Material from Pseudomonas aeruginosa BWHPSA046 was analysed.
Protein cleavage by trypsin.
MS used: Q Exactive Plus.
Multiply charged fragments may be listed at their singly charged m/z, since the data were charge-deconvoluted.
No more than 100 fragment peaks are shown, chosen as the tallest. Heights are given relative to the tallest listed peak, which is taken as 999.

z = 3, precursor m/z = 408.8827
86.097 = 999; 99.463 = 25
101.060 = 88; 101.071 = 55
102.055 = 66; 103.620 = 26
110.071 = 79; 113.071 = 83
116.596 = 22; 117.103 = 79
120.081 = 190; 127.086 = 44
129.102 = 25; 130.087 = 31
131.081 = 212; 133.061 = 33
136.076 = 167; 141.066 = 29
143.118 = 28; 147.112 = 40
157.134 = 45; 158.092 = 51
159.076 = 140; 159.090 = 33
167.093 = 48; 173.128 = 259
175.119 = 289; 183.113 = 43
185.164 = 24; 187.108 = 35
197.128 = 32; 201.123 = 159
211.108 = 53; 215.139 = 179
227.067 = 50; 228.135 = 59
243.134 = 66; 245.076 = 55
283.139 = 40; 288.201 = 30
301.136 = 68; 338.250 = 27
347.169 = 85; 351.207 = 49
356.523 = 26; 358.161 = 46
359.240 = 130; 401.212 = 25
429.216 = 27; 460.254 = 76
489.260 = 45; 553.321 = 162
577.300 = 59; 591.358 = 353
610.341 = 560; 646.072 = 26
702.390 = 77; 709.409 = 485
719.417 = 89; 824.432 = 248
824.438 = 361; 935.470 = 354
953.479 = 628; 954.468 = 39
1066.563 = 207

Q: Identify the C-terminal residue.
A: The residue is arginine (R).

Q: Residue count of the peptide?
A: 11 amino acid residues.

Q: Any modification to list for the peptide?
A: Yes, the following: carbamidomethylation on H8.

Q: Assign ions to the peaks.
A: Imm-L/I at 86.097; y(8) at 953.479; y(5) at 610.341; y(6) at 709.409; y(7) at 824.438; y(8)-H2O at 935.470; y(1) at 175.119; int SL-CO at 173.128; a(2) at 131.081; y(9) at 1066.563; int LE-CO at 215.139; y(4) at 553.321; int SL at 201.123; b(2) at 159.076; y(3) at 359.240; Imm-H at 110.071; int LE at 243.134; Imm-E at 102.055; y(10)++ at 577.300; int ED at 245.076; y(1)-NH3 at 158.092; int ED-H2O at 227.067; int LED at 358.161; int SL-H2O at 183.113; y(2) at 288.201; b(2)-H2O at 141.066

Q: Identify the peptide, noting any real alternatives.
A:
  ASLEDVGH[+57.0215]ALR, probability 0.90